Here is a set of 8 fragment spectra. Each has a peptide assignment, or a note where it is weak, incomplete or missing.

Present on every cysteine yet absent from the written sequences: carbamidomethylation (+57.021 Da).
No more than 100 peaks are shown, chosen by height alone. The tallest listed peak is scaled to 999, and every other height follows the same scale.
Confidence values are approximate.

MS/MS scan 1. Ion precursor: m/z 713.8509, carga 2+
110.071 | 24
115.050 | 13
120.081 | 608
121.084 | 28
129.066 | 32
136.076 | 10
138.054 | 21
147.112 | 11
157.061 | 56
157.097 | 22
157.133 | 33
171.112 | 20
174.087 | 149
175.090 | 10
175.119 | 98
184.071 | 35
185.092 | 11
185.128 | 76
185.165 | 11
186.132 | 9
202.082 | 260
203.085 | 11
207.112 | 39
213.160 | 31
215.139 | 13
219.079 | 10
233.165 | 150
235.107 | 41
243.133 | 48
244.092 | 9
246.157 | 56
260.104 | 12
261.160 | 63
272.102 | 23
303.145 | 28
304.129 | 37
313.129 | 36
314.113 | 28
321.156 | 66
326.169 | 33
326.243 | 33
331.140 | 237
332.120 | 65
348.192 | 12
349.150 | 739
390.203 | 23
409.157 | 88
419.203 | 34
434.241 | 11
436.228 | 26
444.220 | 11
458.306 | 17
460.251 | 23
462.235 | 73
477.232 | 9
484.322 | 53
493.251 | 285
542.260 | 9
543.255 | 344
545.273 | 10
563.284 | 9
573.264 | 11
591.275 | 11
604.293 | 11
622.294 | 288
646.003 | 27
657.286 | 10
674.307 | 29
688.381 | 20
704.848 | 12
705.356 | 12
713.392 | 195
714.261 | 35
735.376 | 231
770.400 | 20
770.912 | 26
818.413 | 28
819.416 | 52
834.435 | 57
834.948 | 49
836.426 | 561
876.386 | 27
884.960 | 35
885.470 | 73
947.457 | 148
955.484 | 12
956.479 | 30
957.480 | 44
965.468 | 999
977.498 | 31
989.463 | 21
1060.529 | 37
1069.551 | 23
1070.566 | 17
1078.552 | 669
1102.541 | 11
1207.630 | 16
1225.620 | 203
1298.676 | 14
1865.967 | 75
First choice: NSFIETLEGW[Trp->Kynurenin]AR (confidence 0.90)
Theoretical neutral mass: 1425.6888 Da; Error: -1.1 ppm
Annotation: imm. F (120.081), imm. F+i (121.084), a(2) (174.087), a(2)+i (175.090), y(1) (175.119), b(2)-H2O (184.071), b(2) (202.082), b(2)+i (203.085), internal SF-CO (207.112), internal TL (215.139), internal FI-CO (233.165), internal SF (235.107), internal IE (243.133), y(2) (246.157), internal FI (261.160), a(3) (321.156), b(3)-H2O (331.140), b(3)-NH3 (332.120), internal SFI (348.192), b(3) (349.150), internal FIE (390.203), y(3)-NH3 (419.203), a(4) (434.241), y(3) (436.228), b(4)-H2O (444.220), b(4) (462.235), internal SFIE (477.232), y(4) (493.251), a(5) (563.284), b(5)-H2O (573.264), b(5) (591.275), y(5) (622.294), b(6)-H2O (674.307), parent-H2O²⁺ (704.848), parent-H2O²⁺+i (705.356), y(6) (735.376), y(7)-H2O (818.413), y(7) (836.426), y(8)-H2O (947.457), y(8) (965.468), y(9) (1078.552), y(10) (1225.620)

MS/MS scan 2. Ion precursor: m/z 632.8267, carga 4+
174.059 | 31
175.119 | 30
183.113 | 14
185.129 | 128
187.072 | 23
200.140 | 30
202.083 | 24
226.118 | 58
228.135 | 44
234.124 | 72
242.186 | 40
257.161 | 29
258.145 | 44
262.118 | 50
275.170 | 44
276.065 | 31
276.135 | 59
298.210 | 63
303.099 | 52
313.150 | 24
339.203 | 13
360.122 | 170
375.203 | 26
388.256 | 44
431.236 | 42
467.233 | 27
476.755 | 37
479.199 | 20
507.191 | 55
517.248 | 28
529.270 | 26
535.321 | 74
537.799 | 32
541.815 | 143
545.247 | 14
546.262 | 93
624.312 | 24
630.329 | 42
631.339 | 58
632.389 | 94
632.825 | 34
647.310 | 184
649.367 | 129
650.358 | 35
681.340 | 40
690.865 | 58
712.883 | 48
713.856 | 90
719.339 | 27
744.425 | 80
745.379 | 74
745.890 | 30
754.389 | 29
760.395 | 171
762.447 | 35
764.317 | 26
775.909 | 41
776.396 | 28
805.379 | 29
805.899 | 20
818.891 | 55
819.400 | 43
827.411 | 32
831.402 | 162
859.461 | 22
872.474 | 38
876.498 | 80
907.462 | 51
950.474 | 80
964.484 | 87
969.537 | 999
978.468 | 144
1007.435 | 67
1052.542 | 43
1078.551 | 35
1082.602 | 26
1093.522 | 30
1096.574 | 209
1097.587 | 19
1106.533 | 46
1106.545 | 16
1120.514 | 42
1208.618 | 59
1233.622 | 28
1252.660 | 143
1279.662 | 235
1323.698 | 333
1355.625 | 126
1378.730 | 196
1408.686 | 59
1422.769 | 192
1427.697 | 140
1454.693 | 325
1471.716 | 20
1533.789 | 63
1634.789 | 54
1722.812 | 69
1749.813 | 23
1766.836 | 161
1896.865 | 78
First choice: no peptide assigned

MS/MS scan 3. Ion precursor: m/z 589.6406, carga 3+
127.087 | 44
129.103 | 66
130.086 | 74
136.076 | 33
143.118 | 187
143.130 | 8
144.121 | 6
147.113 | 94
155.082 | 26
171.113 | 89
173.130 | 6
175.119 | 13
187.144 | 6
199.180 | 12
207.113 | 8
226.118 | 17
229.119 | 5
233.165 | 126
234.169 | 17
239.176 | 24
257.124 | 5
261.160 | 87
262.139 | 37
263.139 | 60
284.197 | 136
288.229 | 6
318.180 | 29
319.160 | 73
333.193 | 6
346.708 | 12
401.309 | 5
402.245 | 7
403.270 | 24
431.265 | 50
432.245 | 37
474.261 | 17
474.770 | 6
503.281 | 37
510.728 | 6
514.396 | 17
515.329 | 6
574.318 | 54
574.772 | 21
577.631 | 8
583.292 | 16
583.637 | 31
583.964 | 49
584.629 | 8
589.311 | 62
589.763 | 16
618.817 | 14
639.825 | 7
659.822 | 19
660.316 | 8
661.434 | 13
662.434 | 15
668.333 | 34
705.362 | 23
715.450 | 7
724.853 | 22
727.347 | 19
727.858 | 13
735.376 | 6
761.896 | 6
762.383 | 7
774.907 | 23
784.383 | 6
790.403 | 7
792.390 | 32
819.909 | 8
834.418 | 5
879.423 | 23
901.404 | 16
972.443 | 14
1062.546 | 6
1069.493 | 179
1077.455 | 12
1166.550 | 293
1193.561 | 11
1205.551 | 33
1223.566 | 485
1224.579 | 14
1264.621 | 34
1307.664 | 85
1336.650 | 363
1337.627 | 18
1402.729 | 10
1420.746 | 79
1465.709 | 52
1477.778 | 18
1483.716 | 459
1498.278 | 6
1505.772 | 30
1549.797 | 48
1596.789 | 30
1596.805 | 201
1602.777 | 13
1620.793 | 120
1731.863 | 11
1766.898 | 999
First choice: unknown

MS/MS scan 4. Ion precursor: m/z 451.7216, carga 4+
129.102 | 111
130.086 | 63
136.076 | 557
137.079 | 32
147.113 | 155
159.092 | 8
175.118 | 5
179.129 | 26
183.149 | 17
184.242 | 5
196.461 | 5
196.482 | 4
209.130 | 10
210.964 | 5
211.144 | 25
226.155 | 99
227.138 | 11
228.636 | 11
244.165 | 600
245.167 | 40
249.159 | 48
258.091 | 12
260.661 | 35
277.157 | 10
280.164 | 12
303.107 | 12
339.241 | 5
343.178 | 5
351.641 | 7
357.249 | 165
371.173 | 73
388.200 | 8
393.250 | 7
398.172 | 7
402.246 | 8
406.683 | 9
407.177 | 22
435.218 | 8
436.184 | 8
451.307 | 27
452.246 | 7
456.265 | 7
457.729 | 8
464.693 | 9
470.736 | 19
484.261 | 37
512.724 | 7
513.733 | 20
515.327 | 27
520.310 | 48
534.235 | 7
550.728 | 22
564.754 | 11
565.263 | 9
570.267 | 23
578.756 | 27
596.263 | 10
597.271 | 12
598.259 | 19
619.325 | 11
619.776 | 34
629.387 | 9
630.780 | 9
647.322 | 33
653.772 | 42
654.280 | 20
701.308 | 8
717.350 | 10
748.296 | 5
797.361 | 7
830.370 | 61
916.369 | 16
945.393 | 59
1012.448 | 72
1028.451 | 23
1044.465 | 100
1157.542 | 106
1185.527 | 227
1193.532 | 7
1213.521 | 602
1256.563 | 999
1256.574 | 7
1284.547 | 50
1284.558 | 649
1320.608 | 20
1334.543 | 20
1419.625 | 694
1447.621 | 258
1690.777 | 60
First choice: LPCIYLVDSGGAYLPK and a calcium ion in place of two protons (+37.947 Da), position not fixed by the fragments (confidence 0.90)
Annotation: y(1)-H2O (129.102), y(1)-NH3 (130.086), imm. Y (136.076), imm. Y+i (137.079), y(1) (147.113), y(3)²⁺ (179.129), a(2) (183.149), b(2) (211.144), y(2)-H2O (226.155), y(2)-NH3 (227.138), y(2) (244.165), y(2)+i (245.167), internal IY-CO (249.159), internal PC (258.091), y(4)²⁺ (260.661), internal IY (277.157), y(3)-H2O (339.241), a(3) (343.178), y(3) (357.249), b(3) (371.173), y(8)-NH3²⁺ (388.200), a(4) (456.265), y(9)-NH3²⁺ (464.693), b(4) (484.261), y(10)-H2O²⁺ (513.733), y(4) (520.310), internal PCIY (534.235), y(11)-H2O²⁺ (570.267), a(5) (619.325), b(5) (647.322), y(13)²⁺ (717.350), y(14)²⁺ (797.361), y(9) (945.393), b(8) (1012.448), y(10) (1044.465), y(11) (1157.542), a(11) (1185.527), b(11) (1213.521), a(12) (1256.563), b(12) (1284.558), y(12) (1320.608), a(13) (1419.625), b(13) (1447.621), y(15) (1690.777)

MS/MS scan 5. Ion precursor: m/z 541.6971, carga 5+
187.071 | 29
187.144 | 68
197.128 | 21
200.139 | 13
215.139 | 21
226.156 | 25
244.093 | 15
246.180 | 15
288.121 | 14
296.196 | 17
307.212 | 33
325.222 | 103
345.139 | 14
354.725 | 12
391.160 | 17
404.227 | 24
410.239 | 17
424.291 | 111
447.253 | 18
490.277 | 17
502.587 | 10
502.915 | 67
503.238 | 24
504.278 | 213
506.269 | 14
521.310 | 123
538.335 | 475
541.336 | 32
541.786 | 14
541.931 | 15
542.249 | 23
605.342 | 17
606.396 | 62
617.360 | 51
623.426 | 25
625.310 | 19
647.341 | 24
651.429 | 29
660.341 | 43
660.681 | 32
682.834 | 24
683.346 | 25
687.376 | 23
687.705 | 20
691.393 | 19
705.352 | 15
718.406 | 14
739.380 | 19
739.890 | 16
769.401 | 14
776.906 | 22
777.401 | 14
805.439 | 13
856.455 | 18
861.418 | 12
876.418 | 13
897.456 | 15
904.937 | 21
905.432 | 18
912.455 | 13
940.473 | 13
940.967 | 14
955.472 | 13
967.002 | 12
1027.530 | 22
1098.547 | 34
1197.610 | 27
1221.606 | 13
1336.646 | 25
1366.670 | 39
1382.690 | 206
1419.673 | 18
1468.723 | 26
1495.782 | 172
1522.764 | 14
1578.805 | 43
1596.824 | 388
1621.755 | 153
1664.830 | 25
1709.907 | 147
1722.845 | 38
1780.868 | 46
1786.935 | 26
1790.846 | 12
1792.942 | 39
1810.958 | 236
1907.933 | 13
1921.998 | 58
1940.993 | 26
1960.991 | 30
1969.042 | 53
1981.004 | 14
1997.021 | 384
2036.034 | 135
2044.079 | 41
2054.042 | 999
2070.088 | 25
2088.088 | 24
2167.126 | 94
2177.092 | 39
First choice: unknown

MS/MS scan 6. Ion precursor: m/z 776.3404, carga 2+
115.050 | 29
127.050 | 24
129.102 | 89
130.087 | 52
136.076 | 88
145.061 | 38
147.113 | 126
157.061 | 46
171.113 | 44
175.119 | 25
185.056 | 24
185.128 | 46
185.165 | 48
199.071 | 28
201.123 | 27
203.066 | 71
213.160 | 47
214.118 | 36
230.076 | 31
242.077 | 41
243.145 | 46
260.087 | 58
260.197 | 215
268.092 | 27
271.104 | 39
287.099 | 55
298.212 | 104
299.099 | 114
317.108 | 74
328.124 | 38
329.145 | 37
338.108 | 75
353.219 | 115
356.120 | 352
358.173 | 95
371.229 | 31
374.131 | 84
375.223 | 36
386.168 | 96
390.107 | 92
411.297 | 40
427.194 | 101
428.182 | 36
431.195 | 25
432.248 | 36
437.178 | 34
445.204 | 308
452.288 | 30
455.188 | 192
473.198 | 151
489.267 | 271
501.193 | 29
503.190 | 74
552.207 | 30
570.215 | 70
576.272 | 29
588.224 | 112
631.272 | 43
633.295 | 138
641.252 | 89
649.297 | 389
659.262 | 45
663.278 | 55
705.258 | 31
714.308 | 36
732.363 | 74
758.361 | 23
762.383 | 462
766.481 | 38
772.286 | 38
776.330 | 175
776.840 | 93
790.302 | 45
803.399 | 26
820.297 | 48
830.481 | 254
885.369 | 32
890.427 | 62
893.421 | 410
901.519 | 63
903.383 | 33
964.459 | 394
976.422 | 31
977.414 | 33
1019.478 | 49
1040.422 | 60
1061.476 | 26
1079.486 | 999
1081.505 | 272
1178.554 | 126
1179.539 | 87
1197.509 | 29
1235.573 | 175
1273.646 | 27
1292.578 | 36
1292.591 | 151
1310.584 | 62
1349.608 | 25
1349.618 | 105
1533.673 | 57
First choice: SN[Deamidated]GGGVDAMLCGGDIK (confidence 0.98)
Theoretical neutral mass: 1550.6705 Da; Error: -2.7 ppm
Annotation: internal GG (115.050), y(1)-H2O (129.102), y(1)-NH3 (130.087), y(1) (147.113), b(2)-H2O (185.056), b(2) (203.066), internal GGV (214.118), internal N[Deamidated]GG (230.076), b(3)-H2O (242.077), b(3) (260.087), y(2) (260.197), internal N[Deamidated]GGG (287.099), b(4)-H2O (299.099), b(4) (317.108), internal GGVD (329.145), b(5)-H2O (356.120), b(5) (374.131), y(3) (375.223), internal CGGD (390.107), internal DAML (431.195), y(4) (432.248), a(6) (445.204), b(6)-H2O (455.188), b(6) (473.198), y(5) (489.267), b(7)-H2O (570.215), b(7) (588.224), a(8) (631.272), b(8)-H2O (641.252), y(6) (649.297), b(8) (659.262), y(7) (762.383), b(9)-H2O (772.286), b(9) (790.302), b(10)-H2O (885.369), y(8) (893.421), b(10) (903.383), y(9) (964.459), y(10)-H2O (1061.476), y(10) (1079.486), y(11) (1178.554), y(12) (1235.573), y(13) (1292.591), y(14) (1349.618)

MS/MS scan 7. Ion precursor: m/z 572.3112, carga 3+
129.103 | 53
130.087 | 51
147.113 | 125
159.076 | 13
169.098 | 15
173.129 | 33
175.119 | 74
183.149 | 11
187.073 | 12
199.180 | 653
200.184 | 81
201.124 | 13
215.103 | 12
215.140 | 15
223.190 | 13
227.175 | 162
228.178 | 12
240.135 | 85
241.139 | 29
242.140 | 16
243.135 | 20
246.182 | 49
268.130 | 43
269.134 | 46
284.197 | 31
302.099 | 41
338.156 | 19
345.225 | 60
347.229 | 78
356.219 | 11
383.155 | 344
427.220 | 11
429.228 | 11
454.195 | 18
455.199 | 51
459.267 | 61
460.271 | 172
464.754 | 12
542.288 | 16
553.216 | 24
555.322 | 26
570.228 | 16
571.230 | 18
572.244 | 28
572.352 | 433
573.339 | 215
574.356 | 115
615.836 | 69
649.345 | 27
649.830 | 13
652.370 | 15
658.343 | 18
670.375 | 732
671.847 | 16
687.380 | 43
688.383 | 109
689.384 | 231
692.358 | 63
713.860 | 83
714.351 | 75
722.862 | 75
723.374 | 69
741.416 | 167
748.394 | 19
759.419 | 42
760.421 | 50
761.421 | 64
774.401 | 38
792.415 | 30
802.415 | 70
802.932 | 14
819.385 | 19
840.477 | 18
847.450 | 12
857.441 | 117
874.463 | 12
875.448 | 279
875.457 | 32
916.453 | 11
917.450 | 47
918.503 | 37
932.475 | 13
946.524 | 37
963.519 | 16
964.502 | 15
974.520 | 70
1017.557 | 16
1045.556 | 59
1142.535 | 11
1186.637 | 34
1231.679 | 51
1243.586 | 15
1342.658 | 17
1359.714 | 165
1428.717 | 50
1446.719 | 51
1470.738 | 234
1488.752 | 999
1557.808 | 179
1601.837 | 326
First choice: no reliable match

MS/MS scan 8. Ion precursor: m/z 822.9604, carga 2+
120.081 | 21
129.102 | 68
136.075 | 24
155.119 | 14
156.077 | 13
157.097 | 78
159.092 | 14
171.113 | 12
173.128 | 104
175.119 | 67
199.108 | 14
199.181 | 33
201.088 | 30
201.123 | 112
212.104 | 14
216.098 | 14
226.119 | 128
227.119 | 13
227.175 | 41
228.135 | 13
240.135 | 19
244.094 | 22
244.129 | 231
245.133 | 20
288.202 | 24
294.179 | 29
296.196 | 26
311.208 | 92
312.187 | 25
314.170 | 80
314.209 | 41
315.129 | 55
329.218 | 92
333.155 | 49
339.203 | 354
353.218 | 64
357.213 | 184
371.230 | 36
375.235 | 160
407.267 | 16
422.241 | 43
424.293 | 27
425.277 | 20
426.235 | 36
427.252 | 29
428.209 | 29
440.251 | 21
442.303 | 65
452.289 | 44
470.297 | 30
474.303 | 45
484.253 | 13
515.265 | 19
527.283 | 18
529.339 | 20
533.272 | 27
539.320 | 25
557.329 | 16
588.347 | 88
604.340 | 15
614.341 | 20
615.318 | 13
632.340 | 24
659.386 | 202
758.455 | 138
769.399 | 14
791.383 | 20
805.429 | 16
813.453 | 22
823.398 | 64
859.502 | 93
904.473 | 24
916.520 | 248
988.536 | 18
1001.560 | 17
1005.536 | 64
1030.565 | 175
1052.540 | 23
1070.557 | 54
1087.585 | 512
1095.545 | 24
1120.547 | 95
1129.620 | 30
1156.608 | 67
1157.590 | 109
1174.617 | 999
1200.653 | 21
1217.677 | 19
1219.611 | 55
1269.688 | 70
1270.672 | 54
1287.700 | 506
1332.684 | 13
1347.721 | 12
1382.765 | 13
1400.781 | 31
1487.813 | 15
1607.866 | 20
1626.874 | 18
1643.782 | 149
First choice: GVSILSGNGTVANVSLR with an M+1 precursor (confidence 0.99)
Theoretical neutral mass: 1642.9002 Da
Annotation: a(2) (129.102), b(2) (157.097), internal VA (171.113), internal SI-CO (173.128), y(1) (175.119), internal IL-CO (199.181), internal SI (201.123), b(3)-H2O (226.119), b(3)-H2O+i (227.119), internal IL (227.175), b(3) (244.129), b(3)+i (245.133), y(2) (288.202), internal SIL-H2O (296.196), internal SIL (314.209), a(4) (329.218), b(4)-H2O (339.203), b(4) (357.213), internal ILSG (371.230), y(3) (375.235), a(5) (442.303), b(5)-H2O (452.289), b(5) (470.297), y(4) (474.303), b(6)-H2O (539.320), b(6) (557.329), y(5) (588.347), y(6) (659.386), y(7) (758.455), parent-H2O²⁺ (813.453), y(8) (859.502), y(9) (916.520), y(10) (1030.565), y(11)-NH3 (1070.557), y(11) (1087.585), y(12)-H2O (1156.608), y(12)-NH3 (1157.590), y(12) (1174.617), b(14) (1269.688), y(13)-NH3 (1270.672), y(13) (1287.700), y(14)-H2O (1382.765), y(14) (1400.781), y(15) (1487.813)

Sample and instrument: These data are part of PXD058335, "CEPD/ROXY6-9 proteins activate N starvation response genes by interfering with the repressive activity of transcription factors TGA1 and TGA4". The sample material stems from Arabidopsis thaliana. Proximity labeling (TurboID) was used to identify proteins near the glutaredoxin-like protein ROXY9/CEPD in Arabidopsis roots, to understand how CEPDs activate nitrogen starvation response genes through TGA1/TGA4 transcription factors. Roots from UBQ10:HA2-TurboID-ROXY9 lines (cepd quadruple mutant background) and a UBQ10:HA2-TurboID control line, grown under full-nutrition or full-to-low nitrogen transfer regimes, were biotin-labeled in 4 independent experiments. Cleaved with trypsin. The mass spectrometer used for acquisition was Q Exactive HF. Where isotope peaks gave a fragment's charge, it was converted to its singly charged m/z.